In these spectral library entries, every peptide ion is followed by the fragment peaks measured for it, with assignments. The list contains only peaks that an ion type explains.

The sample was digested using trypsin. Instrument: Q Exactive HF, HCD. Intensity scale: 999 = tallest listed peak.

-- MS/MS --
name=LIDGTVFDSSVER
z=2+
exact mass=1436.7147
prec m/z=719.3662
1. 102.055=74 [immonium E]
2. 120.081=138 [immonium F]
3. 158.092=29 [y1-17]
4. 173.128=95 [int TV-28]
5. 175.119=270 [y1]
6. 183.113=35 [int TV-18]
7. 199.181=999 [a2]
8. 201.123=100 [int TV]
9. 227.175=198 [b2]
10. 229.119=62 [int ID]
11. 240.134=29 [int GTV-18]
12. 256.093=109 [int DGT-18]
13. 258.145=26 [int GTV]
14. 274.103=106 [int DGT]
15. 286.139=39 [int IDG]
16. 304.161=24 [y2]
17. 342.203=74 [b3]
18. 387.186=23 [int IDGT]
19. 490.259=20 [y4]
20. 577.294=293 [y5]
21. 692.321=171 [y6]
22. 839.389=516 [y7]
23. 938.456=203 [y8]
24. 1039.510=34 [y9]
25. 1096.526=154 [y10]
26. 1193.538=41 [y11-18]
27. 1211.555=373 [y11]
Chance of being right: 99%

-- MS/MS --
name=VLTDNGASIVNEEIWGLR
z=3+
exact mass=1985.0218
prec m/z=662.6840
1. 102.055=218 [immonium E]
2. 143.118=39 [int GL-28]
3. 157.109=33 [y1-18]
4. 158.092=40 [y1-17]
5. 159.092=391 [immonium W]
6. 171.113=41 [int GL]
7. 173.129=102 [int SI-28]
8. 175.119=332 [y1]
9. 185.165=479 [a2]
10. 197.129=63 [int LT-18]
11. 201.124=41 [int SI]
12. 213.160=233 [b2]
13. 214.118=185 [int VN]
14. 215.139=148 [int LT]
15. 216.098=132 [int GAS]
16. 217.082=44 [int TD]
17. 226.082=65 [int NE-18]
18. 243.109=33 [int NGA]
19. 243.134=35 [int EI]
20. 244.093=260 [int NE]
21. 244.107=47 [int WG]
22. 259.092=37 [int EE]
23. 288.203=45 [y2]
24. 345.224=581 [y3]
25. 373.134=94 [int NEE]
26. 514.276=60 [y4-17]
27. 531.304=999 [y4]
28. 583.274=30 [b6-17]
29. 644.388=509 [y5]
30. 671.337=48 [b7]
31. 740.357=164 [b8-18]
32. 758.367=100 [b8]
33. 773.432=451 [y6]
34. 853.441=52 [b9-18]
35. 871.448=34 [b9]
36. 884.469=49 [y7-18]
37. 902.475=252 [y7]
38. 999.494=53 [y8-17]
39. 1016.518=557 [y8]
40. 1115.582=160 [y9]
Chance of being right: 99%